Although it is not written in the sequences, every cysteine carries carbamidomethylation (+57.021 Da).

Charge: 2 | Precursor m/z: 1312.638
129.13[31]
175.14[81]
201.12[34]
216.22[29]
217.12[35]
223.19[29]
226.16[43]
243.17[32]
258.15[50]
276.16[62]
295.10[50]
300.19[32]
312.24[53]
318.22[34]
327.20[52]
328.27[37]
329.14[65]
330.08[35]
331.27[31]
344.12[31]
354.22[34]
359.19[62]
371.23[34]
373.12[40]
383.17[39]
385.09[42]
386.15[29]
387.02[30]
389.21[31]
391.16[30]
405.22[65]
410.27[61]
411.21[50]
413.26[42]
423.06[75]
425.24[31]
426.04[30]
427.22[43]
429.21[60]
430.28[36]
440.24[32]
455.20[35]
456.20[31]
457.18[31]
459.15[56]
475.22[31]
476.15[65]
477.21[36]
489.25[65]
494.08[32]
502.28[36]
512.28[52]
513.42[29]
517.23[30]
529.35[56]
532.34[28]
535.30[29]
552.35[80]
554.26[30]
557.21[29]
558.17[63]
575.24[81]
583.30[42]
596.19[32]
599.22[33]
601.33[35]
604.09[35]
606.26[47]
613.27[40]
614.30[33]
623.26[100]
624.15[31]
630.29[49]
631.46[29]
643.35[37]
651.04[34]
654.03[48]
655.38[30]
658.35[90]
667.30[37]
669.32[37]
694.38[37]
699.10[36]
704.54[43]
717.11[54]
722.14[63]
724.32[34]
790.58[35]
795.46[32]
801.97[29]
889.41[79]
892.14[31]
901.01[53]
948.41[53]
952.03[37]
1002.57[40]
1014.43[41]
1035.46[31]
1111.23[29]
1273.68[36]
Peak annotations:
489.25 y5
604.09 y6 +D
889.41 y9 +GLD
1002.57 y10 +I
1273.68 y13 +SAI
295.10 b2 +FM(+15.99)
423.06 b3 +Q
552.35 b4 +E
623.26 b5 +A
722.14 b6 +V
948.41 b8 +PE
535.30 b4-NH3
624.15 b5 iso1
Suggested sequence: FM(+15.99)QEAVPEGTGGMSAIIGLDDASIAK (0.90)
PTMs: oxidation on M2
Calculated mass: 2623.2510 Da
Explained intensity: 17%

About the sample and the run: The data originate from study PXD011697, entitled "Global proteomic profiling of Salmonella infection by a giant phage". Species: Salmonella phage SPN3US. Conditions of this sample: material: cells; medium: M9CA medium with glucose. For digestion, trypsin was used. Run on Orbitrap Fusion Lumos. Low-resolution MS/MS; allow 0.5 m/z on fragment masses.